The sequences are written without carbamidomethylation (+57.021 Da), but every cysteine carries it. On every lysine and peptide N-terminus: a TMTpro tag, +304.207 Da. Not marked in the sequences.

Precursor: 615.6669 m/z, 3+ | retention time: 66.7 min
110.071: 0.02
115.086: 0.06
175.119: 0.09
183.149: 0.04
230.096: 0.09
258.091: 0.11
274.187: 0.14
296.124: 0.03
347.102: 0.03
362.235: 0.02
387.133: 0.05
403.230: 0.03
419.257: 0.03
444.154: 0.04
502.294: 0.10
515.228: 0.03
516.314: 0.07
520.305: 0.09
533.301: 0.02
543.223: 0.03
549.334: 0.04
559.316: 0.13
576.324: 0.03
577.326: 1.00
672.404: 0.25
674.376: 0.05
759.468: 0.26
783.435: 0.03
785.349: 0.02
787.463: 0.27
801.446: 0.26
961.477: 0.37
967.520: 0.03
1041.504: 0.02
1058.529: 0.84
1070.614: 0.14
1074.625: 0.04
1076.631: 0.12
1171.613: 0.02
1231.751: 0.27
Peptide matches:
- GGTGPLPCEGVLEVR - 0.99
Molecular formula: C73[13C]7H134N20[15N]2O25S | Precursor mass error: +0.1 ppm | Matched intensity: 84% | Cleavages seen: 13 of 14 | Source protein: RalA-binding protein 1 (Ralbp1, Q62796) | Location: 614-628 | Protein's organism: Rattus norvegicus | Neutral mass: 1843.979 Da | Stretches of unproven order: G10-V11
Labelled peaks: 175.119: y1, 274.187: y2, 403.230: y3, 516.314: y4, 672.404: y6, 801.446: y7, 961.477: y8, 1058.529: y9, 1171.613: y10, 362.235: b1, 419.257: b2, 520.305: b3, 577.326: b4, 674.376: b5, 787.463: b6, 783.435: y7-H2O, 1041.504: y9-NH3, 502.294: b3-H2O, 559.316: b4-H2O, 549.334: a4, 759.468: a6, 230.096: internal PC-CO, 258.091: internal PC, 347.102: internal CEG, 387.133: internal PCE, 444.154: internal PCEG, 543.223: internal PCEGV

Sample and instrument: Species sampled: Rattus norvegicus. Experimental condition: material: hippocampus; time: young adult (8 weeks old at start); tmt mix: ethanol gavage and water gavage rats; fraction: 19. Protease for the digest: trypsin. Tandem mass spectra were obtained on Q Exactive HF.